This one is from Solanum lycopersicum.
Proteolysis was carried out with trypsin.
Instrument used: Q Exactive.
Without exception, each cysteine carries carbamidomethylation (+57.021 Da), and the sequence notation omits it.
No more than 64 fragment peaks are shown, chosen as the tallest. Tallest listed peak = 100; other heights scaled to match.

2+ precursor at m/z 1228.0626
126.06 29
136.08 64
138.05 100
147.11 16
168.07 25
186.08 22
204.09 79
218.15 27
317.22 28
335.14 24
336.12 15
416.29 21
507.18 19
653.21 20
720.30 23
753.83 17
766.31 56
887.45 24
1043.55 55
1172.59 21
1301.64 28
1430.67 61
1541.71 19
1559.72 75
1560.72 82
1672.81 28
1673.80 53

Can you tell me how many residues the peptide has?
Number of residues: 22.

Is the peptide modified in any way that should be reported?
Negative.

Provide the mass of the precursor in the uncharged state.
It is 2454.111 Da, since (m/z − 1.00728) × 2 gives that value.

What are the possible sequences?
NGYGDYLIEEEEGVNDQNVVAK, secure, 99%

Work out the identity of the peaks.
147.11 y1 | 218.15 y2 | 317.22 y3 | 416.29 y4 | 887.45 y8 | 1043.55 y10 | 1172.59 y11 | 1301.64 y12 | 1430.67 y13 | 1559.72 y14 | 1672.81 y15 | 335.14 b3 | 507.18 b5 | 1541.71 y14-H2O | 653.21 b6-NH3 | 766.31 b7-NH3 | 336.12 internal YGD | 136.08 Imm-Y | 1560.72 y14 iso1 | 1673.80 y15 iso1

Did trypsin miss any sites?
No missed cleavages.

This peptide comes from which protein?
H(+)-exporting diphosphatase (A0A3Q7FV11), residues 53 to 74.

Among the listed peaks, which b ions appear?
b3 and b5.

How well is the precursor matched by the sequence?
Using the theoretical m/z of 1228.0666, one obtains an error of -3.3 ppm.